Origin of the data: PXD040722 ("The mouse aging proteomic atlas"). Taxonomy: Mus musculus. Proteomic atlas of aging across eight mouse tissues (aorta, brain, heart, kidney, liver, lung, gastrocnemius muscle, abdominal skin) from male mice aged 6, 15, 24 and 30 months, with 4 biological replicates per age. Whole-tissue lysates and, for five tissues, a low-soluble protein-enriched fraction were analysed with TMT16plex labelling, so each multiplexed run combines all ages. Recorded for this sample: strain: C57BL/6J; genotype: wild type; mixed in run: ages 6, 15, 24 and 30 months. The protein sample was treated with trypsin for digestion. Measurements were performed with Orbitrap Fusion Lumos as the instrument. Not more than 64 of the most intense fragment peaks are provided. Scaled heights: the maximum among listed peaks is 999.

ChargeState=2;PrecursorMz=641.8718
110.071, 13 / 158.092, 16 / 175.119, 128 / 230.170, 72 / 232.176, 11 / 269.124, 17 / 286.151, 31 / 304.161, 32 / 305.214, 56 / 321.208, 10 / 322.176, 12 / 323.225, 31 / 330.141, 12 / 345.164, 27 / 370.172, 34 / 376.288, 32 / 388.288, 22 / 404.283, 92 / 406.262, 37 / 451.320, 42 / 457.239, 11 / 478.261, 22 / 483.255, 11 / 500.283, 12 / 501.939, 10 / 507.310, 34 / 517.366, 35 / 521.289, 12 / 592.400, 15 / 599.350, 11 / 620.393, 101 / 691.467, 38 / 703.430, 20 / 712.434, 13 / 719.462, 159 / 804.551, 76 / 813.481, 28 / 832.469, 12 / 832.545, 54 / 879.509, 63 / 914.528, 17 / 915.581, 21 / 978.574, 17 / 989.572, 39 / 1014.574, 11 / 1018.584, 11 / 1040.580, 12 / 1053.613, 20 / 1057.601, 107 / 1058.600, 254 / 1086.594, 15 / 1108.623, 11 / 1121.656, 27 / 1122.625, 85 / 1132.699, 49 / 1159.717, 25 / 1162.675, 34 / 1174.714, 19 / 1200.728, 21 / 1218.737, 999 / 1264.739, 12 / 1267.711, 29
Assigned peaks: y1 at 175.119 | y2 at 304.161 | b1 at 406.262 | b2 at 507.310 | b3 at 620.393 | b4 at 719.462 | b5 at 832.545 | b7 at 1108.623 | y1-NH3 at 158.092 | y2-H2O at 286.151 | y4-CH4SO at 500.283 | y5-CH4SO at 599.350 | y6-CH4SO at 712.434 | y7-CH4SO at 813.481 | b6-CH4SO at 915.581 | a3 at 592.400 | a4 at 691.467 | a5 at 804.551 | tag ion at 305.214
Match: (tmtpro)-TTLVIM(ox)ER (near certain)
Molecular formula: C49[13C]7H100N12[15N]2O17S; Error: +0.3 ppm; Share of listed intensity explained: 26%; Protein's organism: Mus musculus; Precursor neutral mass: 1281.729 Da; Residues whose order the peaks leave open: none